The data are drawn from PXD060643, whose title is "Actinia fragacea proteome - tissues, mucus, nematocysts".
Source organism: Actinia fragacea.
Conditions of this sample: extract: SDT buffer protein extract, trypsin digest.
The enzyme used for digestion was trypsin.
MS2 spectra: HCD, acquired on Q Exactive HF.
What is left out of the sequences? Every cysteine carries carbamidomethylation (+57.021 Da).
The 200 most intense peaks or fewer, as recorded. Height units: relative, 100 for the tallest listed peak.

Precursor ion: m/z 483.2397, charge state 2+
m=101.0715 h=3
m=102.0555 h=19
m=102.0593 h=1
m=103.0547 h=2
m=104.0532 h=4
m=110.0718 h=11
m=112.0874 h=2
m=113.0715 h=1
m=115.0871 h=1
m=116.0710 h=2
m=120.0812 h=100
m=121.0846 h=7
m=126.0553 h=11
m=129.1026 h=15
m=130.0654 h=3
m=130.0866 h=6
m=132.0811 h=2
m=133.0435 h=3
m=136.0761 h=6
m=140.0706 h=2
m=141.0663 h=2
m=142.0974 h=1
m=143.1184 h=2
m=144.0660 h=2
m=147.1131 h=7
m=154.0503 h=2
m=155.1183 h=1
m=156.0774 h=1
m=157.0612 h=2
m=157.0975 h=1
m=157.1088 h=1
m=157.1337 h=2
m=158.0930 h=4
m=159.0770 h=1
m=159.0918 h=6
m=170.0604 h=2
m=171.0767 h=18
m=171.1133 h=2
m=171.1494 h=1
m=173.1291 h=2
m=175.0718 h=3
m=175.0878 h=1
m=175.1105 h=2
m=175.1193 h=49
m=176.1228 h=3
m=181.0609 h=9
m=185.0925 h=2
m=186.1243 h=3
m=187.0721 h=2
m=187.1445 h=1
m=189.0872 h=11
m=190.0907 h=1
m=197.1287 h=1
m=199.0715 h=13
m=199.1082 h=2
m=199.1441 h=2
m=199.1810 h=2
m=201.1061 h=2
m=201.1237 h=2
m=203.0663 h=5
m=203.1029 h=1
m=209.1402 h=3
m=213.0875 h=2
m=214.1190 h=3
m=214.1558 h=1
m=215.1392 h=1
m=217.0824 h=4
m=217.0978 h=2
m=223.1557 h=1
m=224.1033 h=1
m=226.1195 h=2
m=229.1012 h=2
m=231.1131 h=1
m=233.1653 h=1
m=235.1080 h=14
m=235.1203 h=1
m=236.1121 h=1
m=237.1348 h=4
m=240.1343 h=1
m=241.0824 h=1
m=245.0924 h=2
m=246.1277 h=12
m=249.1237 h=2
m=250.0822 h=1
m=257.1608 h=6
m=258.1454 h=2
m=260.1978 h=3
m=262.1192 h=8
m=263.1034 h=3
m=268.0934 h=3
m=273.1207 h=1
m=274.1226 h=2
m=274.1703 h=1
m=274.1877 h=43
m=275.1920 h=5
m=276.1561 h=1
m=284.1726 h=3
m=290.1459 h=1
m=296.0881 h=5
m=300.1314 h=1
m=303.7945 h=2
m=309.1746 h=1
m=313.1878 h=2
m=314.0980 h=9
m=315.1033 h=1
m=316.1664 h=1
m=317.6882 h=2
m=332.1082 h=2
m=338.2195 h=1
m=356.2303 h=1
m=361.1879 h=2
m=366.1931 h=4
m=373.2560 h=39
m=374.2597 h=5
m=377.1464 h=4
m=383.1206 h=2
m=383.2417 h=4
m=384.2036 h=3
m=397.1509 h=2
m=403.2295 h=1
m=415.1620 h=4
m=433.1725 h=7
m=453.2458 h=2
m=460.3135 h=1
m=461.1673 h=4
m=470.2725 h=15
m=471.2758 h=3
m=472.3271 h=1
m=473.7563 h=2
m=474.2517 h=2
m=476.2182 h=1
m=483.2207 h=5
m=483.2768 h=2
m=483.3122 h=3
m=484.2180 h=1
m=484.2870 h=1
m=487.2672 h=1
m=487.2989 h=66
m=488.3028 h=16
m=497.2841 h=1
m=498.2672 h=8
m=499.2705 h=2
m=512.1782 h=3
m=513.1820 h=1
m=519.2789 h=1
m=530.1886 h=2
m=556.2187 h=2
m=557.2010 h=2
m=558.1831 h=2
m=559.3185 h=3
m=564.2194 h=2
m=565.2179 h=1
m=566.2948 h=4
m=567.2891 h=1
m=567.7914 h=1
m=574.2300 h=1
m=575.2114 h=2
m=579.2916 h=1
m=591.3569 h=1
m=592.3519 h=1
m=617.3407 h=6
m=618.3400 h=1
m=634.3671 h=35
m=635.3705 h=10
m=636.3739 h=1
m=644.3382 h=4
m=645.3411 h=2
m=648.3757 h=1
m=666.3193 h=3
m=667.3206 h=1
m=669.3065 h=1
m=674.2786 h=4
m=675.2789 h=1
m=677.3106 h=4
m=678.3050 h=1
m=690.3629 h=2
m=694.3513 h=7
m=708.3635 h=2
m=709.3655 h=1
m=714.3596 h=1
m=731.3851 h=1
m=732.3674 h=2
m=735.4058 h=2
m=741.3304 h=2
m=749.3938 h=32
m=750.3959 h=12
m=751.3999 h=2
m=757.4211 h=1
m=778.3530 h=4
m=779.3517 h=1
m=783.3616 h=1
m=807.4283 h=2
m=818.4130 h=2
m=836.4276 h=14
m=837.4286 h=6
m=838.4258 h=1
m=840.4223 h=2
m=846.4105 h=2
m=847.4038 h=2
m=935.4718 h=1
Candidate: ESDFNVVR (0.99)
Formula: C41H64N12O15 | Explained intensity: 63% | Bond coverage: 7 of 7 | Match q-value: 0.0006 | Protein match: Sorting nexin (LOC116301225, A0A6P8IHR3) | Protein positions: 58-65 | Measured neutral mass: 964.465 Da | Residues the ladder does not order: none
Identified fragments:
ion	m/z
a(1)	102.06
immonium R-NH3	112.09
immonium F	120.08
immonium F+i	121.08
y(1)-H2O	157.11
y(1)-NH3	158.09
VV-CO internal	171.15
SD-CO internal	175.07
y(1)	175.12
y(1)+i	176.12
NV-CO internal	186.12
a(2)	189.09
a(2)+i	190.09
b(2)-H2O	199.07
VV internal	199.14
SD internal	203.07
NV internal	214.12
b(2)	217.08
DF-CO internal	235.11
DF-CO internal+i	236.11
y(2)-NH3	257.16
FN internal	262.12
DF internal	263.10
y(2)	274.19
y(2)+i	275.19
y(5)-NH3^2	309.17
NVV internal	313.19
b(3)-H2O	314.10
b(3)-H2O+i	315.10
y(5)^2	317.69
b(3)	332.11
y(3)-NH3	356.23
FNV internal	361.19
y(6)-H2O^2	366.19
y(3)	373.26
y(3)+i	374.26
DFN internal	377.15
b(4)-H2O	461.17
y(4)-NH3	470.27
y(4)-NH3+i	471.28
DFNV internal	476.22
y(4)	487.30
y(4)+i	488.30
b(5)-H2O	575.21
y(5)-NH3	617.34
y(5)-NH3+i	618.34
y(5)	634.37
y(5)+i	635.37
y(5)+2i	636.37
b(6)-H2O	674.28
b(6)-H2O+i	675.28
y(6)-H2O	731.39
y(6)-NH3	732.37
y(6)	749.39
y(6)+i	750.40
y(6)+2i	751.40
y(7)-H2O	818.41
y(7)	836.43
y(7)+i	837.43
y(7)+2i	838.43